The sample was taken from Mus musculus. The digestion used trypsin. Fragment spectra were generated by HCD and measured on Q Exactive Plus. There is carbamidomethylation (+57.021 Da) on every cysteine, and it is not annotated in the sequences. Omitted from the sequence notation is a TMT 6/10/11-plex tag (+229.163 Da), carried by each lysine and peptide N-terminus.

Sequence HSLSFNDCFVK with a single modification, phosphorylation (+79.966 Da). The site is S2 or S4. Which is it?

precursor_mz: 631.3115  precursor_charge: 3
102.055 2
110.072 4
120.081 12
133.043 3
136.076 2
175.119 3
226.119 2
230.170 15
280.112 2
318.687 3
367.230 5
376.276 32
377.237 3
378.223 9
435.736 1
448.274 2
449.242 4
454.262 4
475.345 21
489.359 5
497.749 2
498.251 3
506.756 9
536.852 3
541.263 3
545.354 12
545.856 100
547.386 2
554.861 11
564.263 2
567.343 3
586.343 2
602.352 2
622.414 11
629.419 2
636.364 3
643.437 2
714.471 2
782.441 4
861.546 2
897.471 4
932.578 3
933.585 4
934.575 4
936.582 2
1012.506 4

S4 is the modified position, so the peptide reads HSLS(+79.97)FNDCFVK. When tested against b2 at 454.262 and b3 at 567.343, the placement at S4 holds and the placement at S2 does not.

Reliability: almost certain
Labelled peaks: 376.276 [y1] | 475.345 [y2] | 622.414 [y3] | 782.441 [y4] | 897.471 [y5] | 449.242 [y5^2] | 367.230 [b1] | 454.262 [b2] | 567.343 [b3] | 497.749 [y6-NH3^2] | 636.364 [b4-H3PO4] | 318.687 [b4-H3PO4^2] | 1012.506 [b7-H3PO4] | 506.756 [b7-H3PO4^2] | 110.072 [immonium H] | 120.081 [immonium F] | 133.043 [immonium C(cam)] | 230.170 [cleaved tag]